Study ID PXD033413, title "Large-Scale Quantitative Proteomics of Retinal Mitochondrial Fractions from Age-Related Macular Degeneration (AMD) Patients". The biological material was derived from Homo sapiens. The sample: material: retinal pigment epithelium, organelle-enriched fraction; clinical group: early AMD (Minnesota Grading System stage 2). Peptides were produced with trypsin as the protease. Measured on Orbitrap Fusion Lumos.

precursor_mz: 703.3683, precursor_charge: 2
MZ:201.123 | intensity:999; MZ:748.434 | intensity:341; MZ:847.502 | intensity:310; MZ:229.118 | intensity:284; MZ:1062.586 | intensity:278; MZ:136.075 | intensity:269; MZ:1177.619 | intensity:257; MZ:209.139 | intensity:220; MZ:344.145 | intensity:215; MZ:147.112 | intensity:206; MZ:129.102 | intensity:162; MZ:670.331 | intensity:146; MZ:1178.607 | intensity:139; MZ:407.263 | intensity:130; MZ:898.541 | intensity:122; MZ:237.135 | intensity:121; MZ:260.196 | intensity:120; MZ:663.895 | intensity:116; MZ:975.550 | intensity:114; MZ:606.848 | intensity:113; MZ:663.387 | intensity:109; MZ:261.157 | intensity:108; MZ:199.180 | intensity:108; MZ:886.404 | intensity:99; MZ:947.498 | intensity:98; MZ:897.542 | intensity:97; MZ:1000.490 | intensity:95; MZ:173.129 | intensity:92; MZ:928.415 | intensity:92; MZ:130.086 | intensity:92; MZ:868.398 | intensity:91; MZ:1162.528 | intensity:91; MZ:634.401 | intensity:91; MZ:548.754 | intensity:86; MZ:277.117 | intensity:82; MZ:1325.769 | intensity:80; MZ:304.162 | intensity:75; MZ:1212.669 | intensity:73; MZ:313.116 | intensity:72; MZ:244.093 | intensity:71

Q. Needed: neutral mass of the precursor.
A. Neutral mass = 2 × (m/z − 1.00728) = 1404.722 Da.

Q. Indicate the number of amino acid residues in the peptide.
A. 12 residues.

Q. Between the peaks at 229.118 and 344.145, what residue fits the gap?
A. The gap comes to 115.027. The residue that fits is aspartate (D), residue mass 115.027.

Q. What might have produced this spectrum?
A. DLDSQVNNLFLK 99%

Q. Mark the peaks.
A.
129.10: y1-H2O
130.09: y1-NH3
147.11: y1
201.12: a2
229.12: b2
260.20: y2
261.16: int LF
344.15: b3
407.26: y3
748.43: y6
847.50: y7
975.55: y8
1062.59: y9
1177.62: y10

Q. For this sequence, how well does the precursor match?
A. Theoretical m/z 703.3697; mass error -2.0 ppm.

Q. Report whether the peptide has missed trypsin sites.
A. There are none.

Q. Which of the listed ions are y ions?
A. y1, y2, y3, y6, y7, y8, y9 and y10.

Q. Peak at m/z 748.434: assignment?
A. The ion observed at m/z 748.434 is y6. It represents the last 6 residues (NNLFLK), charge 1+.